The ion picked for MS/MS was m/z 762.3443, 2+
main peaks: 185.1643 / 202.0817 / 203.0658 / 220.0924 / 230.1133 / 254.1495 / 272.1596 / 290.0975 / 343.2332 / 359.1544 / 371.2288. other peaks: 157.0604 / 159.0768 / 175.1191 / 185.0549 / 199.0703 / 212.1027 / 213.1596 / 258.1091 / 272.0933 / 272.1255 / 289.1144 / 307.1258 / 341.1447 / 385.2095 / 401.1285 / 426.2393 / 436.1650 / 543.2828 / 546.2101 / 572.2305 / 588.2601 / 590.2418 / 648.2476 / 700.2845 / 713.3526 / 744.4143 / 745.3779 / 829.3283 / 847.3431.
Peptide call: ASLVGDSTQTQESNS
How sure: 0.99
Modifications: none
Formula: C59H98N18O29
Theoretical neutral mass: 1522.6747 Da
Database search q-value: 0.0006
Protein's organism: Chlamydomonas reinhardtii
Residues whose order the peaks leave open: A1-S2, G5-D6, S7-Q11, N14-S15
Explained peaks: 220.0924 [y2 +NS] | 307.1258 [y3 +S] | 436.1650 [y4 +E] | 159.0768 [b2 +AS] | 272.1596 [b3 +L] | 371.2288 [b4 +V] | 543.2828 [b6 +GD] | 202.0817 [y2-H2O] | 203.0658 [y2-NH3] | 289.1144 [y3-H2O] | 290.0975 [y3-NH3] | 546.2101 [y5-H2O] | 648.2476 [y6-NH3] | 254.1495 [b3-H2O] | 713.3526 [b8-H2O] | 343.2332 [a4] | 185.1643 [int(LV-CO)] | 212.1027 [int(TQ-H2O)] | 213.1596 [int(LV)] | 230.1133 [int(TQ)] | 258.1091 [int(QE)] | 272.1255 [int(VGD)] | 341.1447 [int(TQE-H2O)] | 359.1544 [int(TQE)] | 385.2095 [int(LVGD)]

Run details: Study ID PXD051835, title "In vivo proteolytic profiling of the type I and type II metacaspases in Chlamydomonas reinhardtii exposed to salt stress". Source organism: Chlamydomonas reinhardtii. The sample: material: cells; extract: N-terminal peptides enriched by strong cation exchange; mix: wild type (light label) and metacaspase mutant (heavy label). Digestion was done with trypsin. Fragment spectra were generated by HCD and measured on Q Exactive HF.